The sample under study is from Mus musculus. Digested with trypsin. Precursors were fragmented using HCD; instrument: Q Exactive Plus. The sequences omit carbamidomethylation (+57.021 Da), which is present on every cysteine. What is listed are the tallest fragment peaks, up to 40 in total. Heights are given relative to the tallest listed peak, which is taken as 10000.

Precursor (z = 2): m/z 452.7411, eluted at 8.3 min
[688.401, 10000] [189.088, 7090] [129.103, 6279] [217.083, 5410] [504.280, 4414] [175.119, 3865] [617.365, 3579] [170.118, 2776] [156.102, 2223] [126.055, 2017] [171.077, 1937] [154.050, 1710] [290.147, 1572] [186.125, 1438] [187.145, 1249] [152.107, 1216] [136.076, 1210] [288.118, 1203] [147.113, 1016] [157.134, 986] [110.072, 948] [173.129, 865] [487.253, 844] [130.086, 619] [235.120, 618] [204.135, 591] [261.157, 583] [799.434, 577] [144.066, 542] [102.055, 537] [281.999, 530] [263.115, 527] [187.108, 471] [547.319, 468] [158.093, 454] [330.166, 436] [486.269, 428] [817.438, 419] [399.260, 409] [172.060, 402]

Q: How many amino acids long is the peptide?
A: The peptide has 7 residues.

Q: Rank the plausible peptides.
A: {"SEALK(hib)DR": "90%"}

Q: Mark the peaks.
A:
ion	m/z
y1	175.119
y2	290.147
y3	504.280
y4	617.365
y5	688.401
y6	817.438
b2	217.083
b3	288.118
y1-NH3	158.093
y3-H2O	486.269
y3-NH3	487.253
y6-H2O	799.434
a2	189.088
int. K(hib)D	330.166
int. ALK(hib)	399.260
Imm-E	102.055

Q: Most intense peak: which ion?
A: Ion y5 is the peak at m/z 688.401: the last 5 residues (ALKDR), charge 1+.

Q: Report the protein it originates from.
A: Cytoplasmic dynein 1 heavy chain 1 (Dync1h1, Q9JHU4), residues 1403 to 1409 (other genes whose proteins hold it: 1).

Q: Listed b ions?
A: b2 and b3.